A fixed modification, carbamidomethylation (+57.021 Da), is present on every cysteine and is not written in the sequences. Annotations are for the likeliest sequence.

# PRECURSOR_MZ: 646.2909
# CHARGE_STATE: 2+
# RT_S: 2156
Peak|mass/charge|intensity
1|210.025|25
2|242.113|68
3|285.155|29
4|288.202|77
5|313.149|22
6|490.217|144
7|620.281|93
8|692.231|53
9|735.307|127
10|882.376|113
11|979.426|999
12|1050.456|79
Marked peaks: y8 (979.426) | y8++ (490.217) | y6 (735.307) | y7 (882.376) | y5 (620.281) | y9 (1050.456) | y2 (288.202) | b3 (242.113) | int(PFDCGD) (692.231) | a4 (285.155) | b4 (313.149)
Best hit: SGPAPFDCGDLR 99%
Mods: only the fixed ones; Elemental formula: C54H82N16O19S; Precursor mass error: +0.7 ppm; Bond coverage: 6 of 11; Source protein: Multidrug resistance protein MdtA-like C-terminal permuted SH3 domain-containing protein (CMN_01995, A0AAI8ZJ64); Organism: Clavibacter nebraskensis; Precursor neutral mass: 1290.567 Da; Order taken from the database: S1-P3, C8-D10, L11-R12

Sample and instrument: Sample: Clavibacter nebraskensis NCPPB 2581. Conditions of this sample: material: bacterial secretome; strain: DOAB232 (weakly aggressive); medium: tomato xylem sap (non-host). Digestion of the proteins employed trypsin. Instrument used: Q Exactive.